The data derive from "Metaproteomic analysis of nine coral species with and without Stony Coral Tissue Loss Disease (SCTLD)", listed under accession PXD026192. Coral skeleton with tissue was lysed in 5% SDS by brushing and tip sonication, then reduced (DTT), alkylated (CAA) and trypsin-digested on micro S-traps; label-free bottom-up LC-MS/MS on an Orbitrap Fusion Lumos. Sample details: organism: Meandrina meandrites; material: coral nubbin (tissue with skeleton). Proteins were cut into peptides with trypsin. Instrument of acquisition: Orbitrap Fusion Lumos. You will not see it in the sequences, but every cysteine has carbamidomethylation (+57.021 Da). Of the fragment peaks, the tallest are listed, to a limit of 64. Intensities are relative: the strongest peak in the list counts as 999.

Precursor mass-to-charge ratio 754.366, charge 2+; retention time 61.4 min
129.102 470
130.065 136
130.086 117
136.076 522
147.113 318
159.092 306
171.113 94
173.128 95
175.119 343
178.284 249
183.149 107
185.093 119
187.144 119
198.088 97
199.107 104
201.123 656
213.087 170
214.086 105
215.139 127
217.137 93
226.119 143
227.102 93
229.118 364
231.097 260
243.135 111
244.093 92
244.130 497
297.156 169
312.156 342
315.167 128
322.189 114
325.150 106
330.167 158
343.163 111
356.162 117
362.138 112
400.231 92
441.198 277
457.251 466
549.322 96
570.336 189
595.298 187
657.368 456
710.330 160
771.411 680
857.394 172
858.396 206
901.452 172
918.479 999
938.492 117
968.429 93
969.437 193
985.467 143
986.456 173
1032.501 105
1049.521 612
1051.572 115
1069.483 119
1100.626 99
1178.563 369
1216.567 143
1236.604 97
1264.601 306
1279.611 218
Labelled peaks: 244.130 y2; 400.231 y3; 457.251 y4; 570.336 y5; 657.368 y6; 771.411 y7; 918.479 y8; 1049.521 y9; 1178.563 y10; 1279.611 y11; 229.118 b2; 330.167 b3; 1264.601 b11; 226.119 y2-H2O; 227.102 y2-NH3; 901.452 y8-NH3; 1032.501 y9-NH3; 312.156 b3-H2O; 441.198 b4-H2O; 201.123 a2; 1236.604 a11; 171.113 int LG; 187.144 int LT-CO; 213.087 int TE-H2O; 215.139 int LT; 231.097 int TE; 297.156 int NSL-H2O; 315.167 int NSL; 362.138 int TEM
Best hit: DLTEMFNSLGRPQ
Assignment confidence: 0.99
Not ruled out: none close
Elemental formula: C64H102N18O22S
Matched intensity: 59%
Backbone bonds with an ion: 10 of 12
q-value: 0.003